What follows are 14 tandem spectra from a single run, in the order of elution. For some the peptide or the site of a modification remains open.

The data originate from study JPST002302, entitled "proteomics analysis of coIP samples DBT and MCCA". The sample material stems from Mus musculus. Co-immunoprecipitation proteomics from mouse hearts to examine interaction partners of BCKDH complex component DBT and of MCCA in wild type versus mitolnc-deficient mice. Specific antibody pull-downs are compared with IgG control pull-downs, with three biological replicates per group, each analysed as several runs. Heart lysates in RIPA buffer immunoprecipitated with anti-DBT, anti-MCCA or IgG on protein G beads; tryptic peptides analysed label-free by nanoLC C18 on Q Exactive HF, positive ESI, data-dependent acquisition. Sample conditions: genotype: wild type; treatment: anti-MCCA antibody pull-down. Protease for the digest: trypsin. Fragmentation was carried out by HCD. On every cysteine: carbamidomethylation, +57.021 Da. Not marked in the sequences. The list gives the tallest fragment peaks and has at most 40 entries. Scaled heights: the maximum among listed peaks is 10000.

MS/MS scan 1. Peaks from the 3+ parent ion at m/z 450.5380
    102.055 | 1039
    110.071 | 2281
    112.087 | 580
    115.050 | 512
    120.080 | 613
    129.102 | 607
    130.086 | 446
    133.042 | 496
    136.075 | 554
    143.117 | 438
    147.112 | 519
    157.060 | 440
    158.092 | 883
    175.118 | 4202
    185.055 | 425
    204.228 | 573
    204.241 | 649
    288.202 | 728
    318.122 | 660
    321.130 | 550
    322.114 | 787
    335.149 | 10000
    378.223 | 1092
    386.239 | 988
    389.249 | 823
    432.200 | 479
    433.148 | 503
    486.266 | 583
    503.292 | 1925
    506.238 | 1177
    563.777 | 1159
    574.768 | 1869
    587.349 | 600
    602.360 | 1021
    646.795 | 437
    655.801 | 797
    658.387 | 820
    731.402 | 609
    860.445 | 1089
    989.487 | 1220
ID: no confident match
Measured neutral mass: 1348.592 Da

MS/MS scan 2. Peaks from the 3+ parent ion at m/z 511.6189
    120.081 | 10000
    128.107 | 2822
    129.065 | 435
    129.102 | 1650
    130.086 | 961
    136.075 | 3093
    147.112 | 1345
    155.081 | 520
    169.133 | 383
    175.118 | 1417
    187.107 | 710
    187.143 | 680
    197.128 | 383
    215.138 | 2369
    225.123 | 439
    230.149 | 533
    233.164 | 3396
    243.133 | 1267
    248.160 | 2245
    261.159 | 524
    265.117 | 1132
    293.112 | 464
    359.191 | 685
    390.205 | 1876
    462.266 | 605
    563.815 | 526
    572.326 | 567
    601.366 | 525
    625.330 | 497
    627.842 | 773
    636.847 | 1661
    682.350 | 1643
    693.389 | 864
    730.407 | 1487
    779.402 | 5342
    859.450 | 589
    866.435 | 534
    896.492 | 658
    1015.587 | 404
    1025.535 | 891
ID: unassigned
Measured neutral mass: 1531.835 Da

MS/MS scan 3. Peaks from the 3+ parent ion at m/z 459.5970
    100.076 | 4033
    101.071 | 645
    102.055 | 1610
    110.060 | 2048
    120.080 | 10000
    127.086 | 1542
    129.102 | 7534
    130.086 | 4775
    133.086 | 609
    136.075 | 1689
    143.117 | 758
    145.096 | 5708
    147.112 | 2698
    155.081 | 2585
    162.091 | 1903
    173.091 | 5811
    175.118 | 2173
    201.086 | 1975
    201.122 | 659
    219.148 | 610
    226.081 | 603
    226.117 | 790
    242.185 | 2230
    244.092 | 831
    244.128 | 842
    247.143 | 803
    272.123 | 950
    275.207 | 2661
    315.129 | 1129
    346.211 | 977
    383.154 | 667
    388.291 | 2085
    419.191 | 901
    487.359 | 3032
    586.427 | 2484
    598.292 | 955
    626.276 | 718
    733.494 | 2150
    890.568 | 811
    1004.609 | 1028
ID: TAAENE(+14.02)FVLLKK
Confidence: 0.85
Also possible: ATLENDFVVLKK, 0.10
More than one sequence is compatible with the scan.
Measured neutral mass: 1375.769 Da
Peak identities, taking the likeliest candidate: 102.055 (imm. E); 120.080 (imm. F); 129.102 (y1-H2O); 130.086 (y1-NH3); 145.096 (a2); 147.112 (y1); 155.081 (b2-H2O); 173.091 (b2); 201.086 (internal AE); 219.148 (internal FV-CO); 226.081 (internal EN-H2O); 226.117 (b3-H2O); 242.185 (internal LK); 244.092 (internal EN); 244.128 (b3); 247.143 (internal FV); 272.123 (internal AAE); 275.207 (y2); 315.129 (internal AEN); 388.291 (y3); 890.568 (y7); 1004.609 (y8)

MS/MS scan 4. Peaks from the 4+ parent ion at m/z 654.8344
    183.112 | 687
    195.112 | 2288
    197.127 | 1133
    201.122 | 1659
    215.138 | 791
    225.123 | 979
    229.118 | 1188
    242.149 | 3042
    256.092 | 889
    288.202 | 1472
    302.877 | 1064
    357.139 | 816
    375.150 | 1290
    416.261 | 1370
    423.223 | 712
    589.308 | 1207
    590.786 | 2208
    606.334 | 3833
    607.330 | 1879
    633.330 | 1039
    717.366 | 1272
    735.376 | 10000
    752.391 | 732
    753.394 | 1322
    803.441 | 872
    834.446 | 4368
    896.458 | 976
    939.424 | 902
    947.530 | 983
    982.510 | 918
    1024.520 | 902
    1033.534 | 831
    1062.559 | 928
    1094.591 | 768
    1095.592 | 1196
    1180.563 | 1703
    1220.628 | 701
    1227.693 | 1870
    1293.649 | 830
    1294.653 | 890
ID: LQVEHPVTEMITGTDLVEWQLR with a sodium ion in place of a proton (+21.982 Da) (unlocalised)
Confidence: 0.40
Also possible: anything else, 0.60
Measured neutral mass: 2615.308 Da
Peak identities: 225.123 (b2-NH3); 242.149 (b2); 288.202 (y2); 416.261 (y3); 589.308 (b5-H2O); 607.330 (b5); 803.441 (b7); 1033.534 (b9)

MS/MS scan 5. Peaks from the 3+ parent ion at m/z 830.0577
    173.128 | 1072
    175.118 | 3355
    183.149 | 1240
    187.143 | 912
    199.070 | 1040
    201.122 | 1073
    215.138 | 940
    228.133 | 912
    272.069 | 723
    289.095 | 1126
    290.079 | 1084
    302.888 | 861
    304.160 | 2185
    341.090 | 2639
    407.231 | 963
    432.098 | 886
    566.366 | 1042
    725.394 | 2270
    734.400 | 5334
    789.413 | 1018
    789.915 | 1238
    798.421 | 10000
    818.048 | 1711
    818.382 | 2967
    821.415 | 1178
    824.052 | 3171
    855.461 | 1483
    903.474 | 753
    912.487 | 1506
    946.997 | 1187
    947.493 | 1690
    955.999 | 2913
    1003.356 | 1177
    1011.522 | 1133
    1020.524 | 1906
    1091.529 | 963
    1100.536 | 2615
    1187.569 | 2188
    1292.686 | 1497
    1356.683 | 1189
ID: QCCESNLEP(+15.99)LFSGYIETLRR
Confidence: 0.35
Also possible: anything else, 0.65
Measured neutral mass: 2487.151 Da
Peak identities: 175.118 (y1); 187.143 (internal TL-CO); 215.138 (internal TL); 228.133 (internal NL); 272.069 (b2-NH3); 289.095 (b2); 290.079 (internal CE); 432.098 (b3-NH3); 725.394 (y12-H2O²⁺); 734.400 (y12²⁺); 789.915 (y13-H2O²⁺); 824.052 (precursor-H2O³⁺); 855.461 (y14²⁺); 903.474 (y15-H2O²⁺); 912.487 (y15²⁺); 946.997 (y16-H2O²⁺); 947.493 (y16-NH3²⁺); 955.999 (y16²⁺); 1003.356 (b8-H2O); 1011.522 (y17-H2O²⁺); 1020.524 (y17²⁺); 1091.529 (y18-H2O²⁺); 1100.536 (y18²⁺)

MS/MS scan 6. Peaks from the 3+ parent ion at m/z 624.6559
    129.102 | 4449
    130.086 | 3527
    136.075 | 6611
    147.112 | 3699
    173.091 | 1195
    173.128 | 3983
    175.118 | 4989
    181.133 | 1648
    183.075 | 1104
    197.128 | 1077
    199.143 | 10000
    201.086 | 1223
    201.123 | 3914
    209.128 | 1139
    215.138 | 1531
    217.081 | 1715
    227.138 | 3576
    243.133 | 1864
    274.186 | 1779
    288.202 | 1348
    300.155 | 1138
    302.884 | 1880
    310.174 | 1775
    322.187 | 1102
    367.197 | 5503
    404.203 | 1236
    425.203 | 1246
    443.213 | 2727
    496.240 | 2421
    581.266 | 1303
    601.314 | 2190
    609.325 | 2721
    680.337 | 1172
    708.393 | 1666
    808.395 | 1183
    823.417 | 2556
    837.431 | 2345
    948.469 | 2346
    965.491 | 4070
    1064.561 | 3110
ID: (+43.01)-LASELNHVQEVLEGYK
Confidence: 0.85
Also possible: anything else, 0.15
Measured neutral mass: 1870.946 Da
Peak identities: 129.102 (a1); 130.086 (y1-NH3); 136.075 (imm. Y); 147.112 (y1); 215.138 (internal EL-CO); 217.081 (internal SE); 243.133 (internal EL); 300.155 (internal LEG); 310.174 (y2); 367.197 (y3); 496.240 (y4); 601.314 (y10²⁺); 609.325 (y5); 708.393 (y6); 808.395 (b7); 837.431 (y7); 948.469 (y8-NH3); 965.491 (y8); 1064.561 (y9)

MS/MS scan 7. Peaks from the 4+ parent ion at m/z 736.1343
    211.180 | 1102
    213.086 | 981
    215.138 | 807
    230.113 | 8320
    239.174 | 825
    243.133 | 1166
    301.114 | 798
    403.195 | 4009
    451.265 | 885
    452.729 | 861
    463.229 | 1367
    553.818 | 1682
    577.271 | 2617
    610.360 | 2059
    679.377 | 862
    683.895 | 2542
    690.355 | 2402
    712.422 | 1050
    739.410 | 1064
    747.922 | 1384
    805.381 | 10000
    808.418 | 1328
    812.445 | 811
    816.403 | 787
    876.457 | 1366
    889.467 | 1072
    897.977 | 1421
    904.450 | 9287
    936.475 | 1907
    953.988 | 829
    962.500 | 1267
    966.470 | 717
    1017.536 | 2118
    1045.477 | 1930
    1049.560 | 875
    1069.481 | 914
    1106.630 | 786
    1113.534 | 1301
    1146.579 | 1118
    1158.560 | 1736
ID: (+27.99)-LGEHNINVLEGNEQFIDAANIIKHPK
Confidence: 0.25
Also possible: anything else, 0.75
Measured neutral mass: 2940.508 Da
Peak identities: 553.818 (y10²⁺); 610.360 (y11²⁺); 683.895 (y12²⁺); 739.410 (y13-NH3²⁺); 747.922 (y13²⁺); 812.445 (y14²⁺); 889.467 (y16-NH3²⁺); 897.977 (y16²⁺); 953.988 (y17-NH3²⁺); 962.500 (y17²⁺); 1106.630 (y10)

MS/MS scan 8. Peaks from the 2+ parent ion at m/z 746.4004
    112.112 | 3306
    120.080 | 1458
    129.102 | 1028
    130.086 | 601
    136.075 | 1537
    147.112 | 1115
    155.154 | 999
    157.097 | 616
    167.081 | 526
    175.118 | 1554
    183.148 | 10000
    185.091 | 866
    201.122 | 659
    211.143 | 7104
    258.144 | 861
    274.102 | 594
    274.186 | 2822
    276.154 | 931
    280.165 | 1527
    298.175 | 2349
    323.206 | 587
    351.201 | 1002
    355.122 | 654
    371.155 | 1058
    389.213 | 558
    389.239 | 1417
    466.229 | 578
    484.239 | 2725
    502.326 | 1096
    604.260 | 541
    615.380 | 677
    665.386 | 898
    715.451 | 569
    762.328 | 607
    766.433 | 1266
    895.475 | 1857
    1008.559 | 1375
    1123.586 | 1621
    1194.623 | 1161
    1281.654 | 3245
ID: (+26.02)-LASADIETYLLEK
Confidence: 0.80
Also possible: anything else, 0.20
Measured neutral mass: 1490.786 Da
Peak identities: 112.112 (a1); 129.102 (y1-H2O); 130.086 (y1-NH3); 136.075 (imm. Y); 147.112 (y1); 183.148 (a2); 211.143 (b2); 258.144 (y2-H2O); 274.102 (internal SAD); 276.154 (y2); 280.165 (b3-H2O); 298.175 (b3); 351.201 (b4-H2O); 389.239 (y3); 466.229 (b5-H2O); 484.239 (b5); 502.326 (y4); 665.386 (y5); 766.433 (y6); 895.475 (y7); 1008.559 (y8); 1123.586 (y9); 1194.623 (y10); 1281.654 (y11)

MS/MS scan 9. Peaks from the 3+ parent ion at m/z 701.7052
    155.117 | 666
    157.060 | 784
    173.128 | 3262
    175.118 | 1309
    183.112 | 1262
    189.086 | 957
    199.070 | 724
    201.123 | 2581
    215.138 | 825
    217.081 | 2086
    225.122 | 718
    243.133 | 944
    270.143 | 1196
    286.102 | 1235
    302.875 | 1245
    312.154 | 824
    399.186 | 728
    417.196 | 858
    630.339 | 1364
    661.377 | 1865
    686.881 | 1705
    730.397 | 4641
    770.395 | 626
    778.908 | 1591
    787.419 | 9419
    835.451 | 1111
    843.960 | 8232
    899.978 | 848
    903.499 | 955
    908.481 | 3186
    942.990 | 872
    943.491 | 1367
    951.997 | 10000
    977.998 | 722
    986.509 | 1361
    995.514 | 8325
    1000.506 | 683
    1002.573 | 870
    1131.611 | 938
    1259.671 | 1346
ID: LSSELNSLQEVLE(-18.01)GYKRR
Confidence: 0.50
Also possible: LSSELNSLQE(-18.01)VLEGYKRR, 0.05; anything else, 0.45
Same sequence; the site is what is uncertain.
Measured neutral mass: 2102.094 Da
Peak identities, taking the likeliest candidate: 173.128 (a2); 175.118 (y1); 183.112 (b2-H2O); 189.086 (internal SE-CO); 199.070 (internal SE-H2O); 201.123 (b2); 215.138 (internal EL-CO); 217.081 (internal SE); 225.122 (internal LE(-18.01)); 243.133 (internal EL); 270.143 (b3-H2O); 399.186 (b4-H2O); 417.196 (b4); 630.339 (y10²⁺); 686.881 (y11²⁺); 730.397 (y12²⁺); 778.908 (y13-NH3²⁺); 787.419 (y13²⁺); 835.451 (y14-NH3²⁺); 843.960 (y14²⁺); 899.978 (y15-NH3²⁺); 903.499 (y7); 908.481 (y15²⁺); 942.990 (y16-H2O²⁺); 943.491 (y16-NH3²⁺); 951.997 (y16²⁺); 986.509 (y17-H2O²⁺); 995.514 (y17²⁺); 1002.573 (y8); 1131.611 (y9); 1259.671 (y10)

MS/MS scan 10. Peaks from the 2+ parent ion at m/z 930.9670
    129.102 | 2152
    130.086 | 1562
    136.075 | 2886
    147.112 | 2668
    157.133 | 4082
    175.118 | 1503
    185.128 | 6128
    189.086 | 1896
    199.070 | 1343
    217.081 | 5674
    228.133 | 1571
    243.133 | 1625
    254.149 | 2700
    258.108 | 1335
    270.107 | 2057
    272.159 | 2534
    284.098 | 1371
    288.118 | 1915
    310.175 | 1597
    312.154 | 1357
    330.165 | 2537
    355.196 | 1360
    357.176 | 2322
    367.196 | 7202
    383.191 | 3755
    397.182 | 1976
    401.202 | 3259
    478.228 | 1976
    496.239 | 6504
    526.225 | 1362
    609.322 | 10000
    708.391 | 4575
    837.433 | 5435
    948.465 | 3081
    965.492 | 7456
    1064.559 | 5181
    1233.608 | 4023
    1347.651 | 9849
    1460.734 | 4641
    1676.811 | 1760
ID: LSSELNH(+15.99)VQEVLEGYK
Confidence: 0.60
Also possible: LSESLNH(+15.99)VQEVLEGYK, 0.05; anything else, 0.35
The order of two neighbouring residues is in doubt.
Measured neutral mass: 1859.919 Da
Peak identities, taking the likeliest candidate: 129.102 (y1-H2O); 130.086 (y1-NH3); 136.075 (imm. Y); 147.112 (y1); 189.086 (internal SE-CO); 199.070 (internal SE-H2O); 217.081 (internal SE); 228.133 (internal LN); 243.133 (internal EL); 258.108 (internal QE); 310.175 (y2); 312.154 (internal SEL-H2O); 330.165 (internal SEL); 357.176 (internal ELN); 367.196 (y3); 478.228 (y4-H2O); 496.239 (y4); 609.322 (y5); 708.391 (y6); 837.433 (y7); 948.465 (y8-NH3); 965.492 (y8); 1064.559 (y9)

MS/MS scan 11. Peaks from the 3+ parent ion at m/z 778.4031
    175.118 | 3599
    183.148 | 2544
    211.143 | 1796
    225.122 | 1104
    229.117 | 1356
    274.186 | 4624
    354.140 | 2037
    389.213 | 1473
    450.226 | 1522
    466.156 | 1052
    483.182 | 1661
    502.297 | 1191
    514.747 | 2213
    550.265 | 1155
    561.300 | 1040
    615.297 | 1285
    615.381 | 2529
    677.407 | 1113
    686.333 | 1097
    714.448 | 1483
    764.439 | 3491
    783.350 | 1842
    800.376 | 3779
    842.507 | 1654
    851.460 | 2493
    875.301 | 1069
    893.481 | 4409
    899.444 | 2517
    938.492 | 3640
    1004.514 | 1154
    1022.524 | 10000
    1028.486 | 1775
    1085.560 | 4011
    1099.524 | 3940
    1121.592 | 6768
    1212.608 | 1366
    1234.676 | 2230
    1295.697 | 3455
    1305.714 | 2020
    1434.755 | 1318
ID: (+42.01)-KSDLEANVEALVEESNFLKR
Confidence: 0.80
Also possible: anything else, 0.20
Measured neutral mass: 2332.187 Da
Peak identities: 175.118 (y1); 229.117 (internal DL); 450.226 (b8²⁺); 514.747 (b9²⁺); 550.265 (b10²⁺); 561.300 (y9²⁺); 615.297 (b5); 677.407 (y5); 686.333 (b6); 764.439 (y6); 783.350 (b7-NH3); 800.376 (b7); 893.481 (y7); 899.444 (b8); 1004.514 (y8-H2O); 1022.524 (y8); 1028.486 (b9); 1099.524 (b10); 1121.592 (y9); 1212.608 (b11); 1234.676 (y10); 1305.714 (y11); 1434.755 (y12)

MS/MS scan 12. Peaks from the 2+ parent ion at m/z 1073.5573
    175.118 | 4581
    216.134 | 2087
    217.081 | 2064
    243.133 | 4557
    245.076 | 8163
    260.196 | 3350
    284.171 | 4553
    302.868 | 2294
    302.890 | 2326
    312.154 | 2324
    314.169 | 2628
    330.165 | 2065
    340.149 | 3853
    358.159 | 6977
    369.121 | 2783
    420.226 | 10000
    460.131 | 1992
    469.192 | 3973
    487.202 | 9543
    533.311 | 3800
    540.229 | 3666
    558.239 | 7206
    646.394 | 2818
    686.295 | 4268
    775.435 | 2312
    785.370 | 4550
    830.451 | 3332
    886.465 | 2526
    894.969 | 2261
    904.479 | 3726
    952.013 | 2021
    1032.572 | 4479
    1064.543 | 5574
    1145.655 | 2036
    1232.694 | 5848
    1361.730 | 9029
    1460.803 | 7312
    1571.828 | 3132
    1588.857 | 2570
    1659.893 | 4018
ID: (+42.01)-SDLEAQVESLKEELLCLK
Confidence: 0.45
Also possible: (+42.01)-SDLEAQVESLKEELICLK, 0.45; anything else, 0.10
I/L variants: identical fragment masses.
Measured neutral mass: 2145.100 Da
Peak identities, taking the likeliest candidate: 217.081 (a2); 243.133 (internal LE); 245.076 (b2); 260.196 (y2); 314.169 (internal LEA); 330.165 (a3); 340.149 (b3-H2O); 358.159 (b3); 420.226 (y3); 469.192 (b4-H2O); 487.202 (b4); 533.311 (y4); 540.229 (b5-H2O); 558.239 (b5); 646.394 (y5); 686.295 (b6); 775.435 (y6); 785.370 (b7); 830.451 (y14²⁺); 886.465 (y7-H2O); 894.969 (y15²⁺); 904.479 (y7); 1032.572 (y8); 1064.543 (precursor-H2O²⁺); 1145.655 (y9); 1232.694 (y10); 1361.730 (y11); 1460.803 (y12); 1571.828 (y13-NH3); 1588.857 (y13); 1659.893 (y14)

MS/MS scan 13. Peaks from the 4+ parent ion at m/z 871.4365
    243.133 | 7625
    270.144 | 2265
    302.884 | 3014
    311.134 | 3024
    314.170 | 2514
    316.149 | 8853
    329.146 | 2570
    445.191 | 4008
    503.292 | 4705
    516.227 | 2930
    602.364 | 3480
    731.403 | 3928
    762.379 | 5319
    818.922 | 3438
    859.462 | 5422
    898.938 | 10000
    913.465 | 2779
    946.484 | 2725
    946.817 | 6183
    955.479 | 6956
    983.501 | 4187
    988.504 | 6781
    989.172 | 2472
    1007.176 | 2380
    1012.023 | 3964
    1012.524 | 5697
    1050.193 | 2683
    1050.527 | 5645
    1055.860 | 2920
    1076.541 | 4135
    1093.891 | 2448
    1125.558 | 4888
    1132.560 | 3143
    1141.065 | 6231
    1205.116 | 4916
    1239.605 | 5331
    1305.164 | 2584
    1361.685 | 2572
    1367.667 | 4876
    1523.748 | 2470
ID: SDLEAQVESLRQELLCLKQNHEEEVNTLR as its M+2 isotope
Confidence: 0.55
Also possible: SDLEAQ(+0.98)VESLRQELLCLKQNHEEEVNTLR as its M+1 isotope, 0.15; SDLEAQVESLRQELLCLKQN(+0.98)HEEEVNTLR as its M+1 isotope, 0.15; anything else, 0.15
Deamidation and a 13C precursor both add about 1 Da.
Measured neutral mass: 3481.717 Da (M+2 peak)
Peak identities, taking the likeliest candidate: 311.134 (internal EAQ-H2O); 314.170 (internal LEA); 316.149 (b3); 329.146 (internal EAQ); 445.191 (b4); 503.292 (y4); 516.227 (b5); 602.364 (y5); 731.403 (y6); 913.465 (y22³⁺); 946.484 (y23³⁺); 946.817 (y23³⁺ isotope); 989.172 (y24³⁺); 1055.860 (y26³⁺); 1205.116 (y19²⁺); 1305.164 (y21²⁺)

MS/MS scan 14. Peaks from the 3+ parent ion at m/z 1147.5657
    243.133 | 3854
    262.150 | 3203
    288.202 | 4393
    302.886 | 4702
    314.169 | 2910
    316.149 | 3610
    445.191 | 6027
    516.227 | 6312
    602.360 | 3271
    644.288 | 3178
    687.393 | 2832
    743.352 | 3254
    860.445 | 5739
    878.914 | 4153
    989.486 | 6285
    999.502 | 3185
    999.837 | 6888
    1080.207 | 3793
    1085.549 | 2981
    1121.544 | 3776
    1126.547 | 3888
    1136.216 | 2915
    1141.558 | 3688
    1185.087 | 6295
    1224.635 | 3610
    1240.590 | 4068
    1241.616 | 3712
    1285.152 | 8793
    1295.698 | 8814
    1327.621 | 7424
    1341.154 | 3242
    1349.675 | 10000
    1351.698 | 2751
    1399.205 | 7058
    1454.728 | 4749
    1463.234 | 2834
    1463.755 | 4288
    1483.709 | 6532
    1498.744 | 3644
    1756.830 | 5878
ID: SDLEAQVESLKEELICLK(+27.99)SNHEEEVNTLR
Confidence: 0.90
Also possible: none found
Measured neutral mass: 3439.675 Da
Peak identities: 243.133 (internal LE); 288.202 (y2); 314.169 (internal LEA); 316.149 (b3); 445.191 (b4); 516.227 (b5); 602.360 (y5); 644.288 (b6); 743.352 (b7); 860.445 (y7); 878.914 (y14²⁺); 989.486 (y8); 1080.207 (y27³⁺); 1126.547 (y9); 1141.558 (precursor-H2O³⁺); 1185.087 (y19²⁺); 1240.590 (y10); 1285.152 (y21²⁺); 1327.621 (y11); 1341.154 (y22-NH3²⁺); 1349.675 (y22²⁺); 1399.205 (y23²⁺); 1454.728 (y24-NH3²⁺); 1463.234 (y24²⁺); 1483.709 (y12); 1498.744 (y25²⁺); 1756.830 (y14)